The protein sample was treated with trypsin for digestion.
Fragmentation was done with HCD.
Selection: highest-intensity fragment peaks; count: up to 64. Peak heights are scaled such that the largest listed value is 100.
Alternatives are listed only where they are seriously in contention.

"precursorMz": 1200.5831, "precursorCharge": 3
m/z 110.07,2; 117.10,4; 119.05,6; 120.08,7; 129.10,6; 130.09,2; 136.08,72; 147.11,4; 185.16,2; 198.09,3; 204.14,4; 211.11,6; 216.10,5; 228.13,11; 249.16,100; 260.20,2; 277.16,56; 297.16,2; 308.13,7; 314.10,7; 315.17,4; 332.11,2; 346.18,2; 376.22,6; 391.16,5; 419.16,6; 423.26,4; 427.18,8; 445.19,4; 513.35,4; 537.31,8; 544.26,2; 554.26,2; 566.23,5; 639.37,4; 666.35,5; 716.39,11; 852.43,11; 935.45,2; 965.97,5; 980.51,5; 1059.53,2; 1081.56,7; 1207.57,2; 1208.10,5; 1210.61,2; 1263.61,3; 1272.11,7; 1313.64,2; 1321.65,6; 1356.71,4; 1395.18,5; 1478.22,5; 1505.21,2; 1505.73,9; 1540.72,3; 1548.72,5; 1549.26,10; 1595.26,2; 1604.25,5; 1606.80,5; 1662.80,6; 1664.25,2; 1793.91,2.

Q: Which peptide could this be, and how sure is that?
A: YIVQSGYFVEENLQHWSYFQTKWENYLK
Est. probability: 0.99
Alternatives: none

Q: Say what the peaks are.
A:
147.11 y1
260.20 y2
423.26 y3
537.31 y4
666.35 y5
852.43 y6
980.51 y7
1081.56 y8
1356.71 y10
1606.80 y12
1207.57 y18++
1272.11 y19++
1321.65 y20++
1395.18 y21++
1505.21 y23++
1548.72 y24++
277.16 b2
376.22 b3
129.10 y1-H2O
130.09 y1-NH3
1263.61 y19-NH3++
1604.25 y25-NH3++
249.16 a2
198.09 internal-QS-H2O
216.10 internal-QS
228.13 internal-VQ
297.16 internal-VQS-H2O
308.13 internal-SGY
315.17 internal-VQS
110.07 imm(H)
120.08 imm(F)
136.08 imm(Y)

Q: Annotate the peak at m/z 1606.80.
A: m/z 1606.80 = y12; the last 12 residues (SYFQTKWENYLK), charge 1+.

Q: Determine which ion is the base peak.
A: That peak, m/z 249.16, is a2: the first 2 residues (YI), charge 1+, minus CO.

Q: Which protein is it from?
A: ADP-ribosylhydrolase ARH1 (ADPRH, P54922), residues 205 to 232.